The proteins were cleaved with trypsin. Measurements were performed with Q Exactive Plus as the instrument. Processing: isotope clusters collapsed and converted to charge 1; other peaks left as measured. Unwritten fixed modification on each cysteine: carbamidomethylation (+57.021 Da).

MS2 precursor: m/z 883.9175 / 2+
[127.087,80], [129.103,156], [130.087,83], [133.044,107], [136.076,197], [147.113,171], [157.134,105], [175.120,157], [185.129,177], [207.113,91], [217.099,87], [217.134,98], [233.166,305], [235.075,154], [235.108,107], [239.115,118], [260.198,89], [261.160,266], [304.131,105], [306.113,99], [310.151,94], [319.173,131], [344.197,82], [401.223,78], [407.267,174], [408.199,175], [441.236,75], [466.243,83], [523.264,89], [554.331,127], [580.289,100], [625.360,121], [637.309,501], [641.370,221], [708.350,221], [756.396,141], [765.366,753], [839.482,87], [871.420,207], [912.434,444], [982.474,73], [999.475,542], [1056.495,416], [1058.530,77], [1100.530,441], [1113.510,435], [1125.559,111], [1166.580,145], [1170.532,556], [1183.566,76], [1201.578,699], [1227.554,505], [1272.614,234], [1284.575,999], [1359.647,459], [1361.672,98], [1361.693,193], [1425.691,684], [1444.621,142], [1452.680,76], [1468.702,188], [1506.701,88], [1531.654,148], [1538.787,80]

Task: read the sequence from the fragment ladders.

Precursor: m/z 883.9175; charge: 2+; neutral mass: 1765.820 Da.

y ladder, starting at 19.018 for water plus a proton, read from the C-terminus:
y1 147.113: +128.095 = K
y2 260.198: +113.085 = L/I
y3 407.267: +147.069 = F
y4 554.331: +147.064 = F
y5 641.370: +87.039 = S
y6 756.396: +115.026 = D
y7 871.420: +115.024 = D
y8 999.475: +128.055 = Q
y9 1100.530: +101.055 = T
y10 1201.578: +101.048 = T
y11 1272.614: +71.036 = A
y12 1359.647: +87.033 = S
y13 1506.701: +147.054 = M(+15.99)
How far from the last y ion to MH+? 260.13 = possibly L/I + M(+15.99), or P + Y

With a proton (1.007) as the starting point, the b ladder from the N-terminus reads:
b2 261.160: +260.153 = possibly F + L/I
b3 408.199: +147.039 = M(+15.99)

That gives [260.153 Da]M(+15.99)SATTQDDSFFLK; these steps do not settle the rest. Each L may be isoleucine.

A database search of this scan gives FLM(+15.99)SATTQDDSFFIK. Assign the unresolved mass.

- FL: calculated 260.152, observed 260.153
The peptide's calculated mass is 1765.823 Da.

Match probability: 99%
Peak identities:
147.113	y1
260.198	y2
407.267	y3
554.331	y4
641.370	y5
756.396	y6
871.420	y7
999.475	y8
1100.530	y9
1201.578	y10
1272.614	y11
1359.647	y12
1506.701	y13
261.160	b2
408.199	b3
129.103	y1-H2O
130.087	y1-NH3
1183.566	y10-H2O
344.197	b3-CH4SO
233.166	a2
306.113	int M(+15.99)SA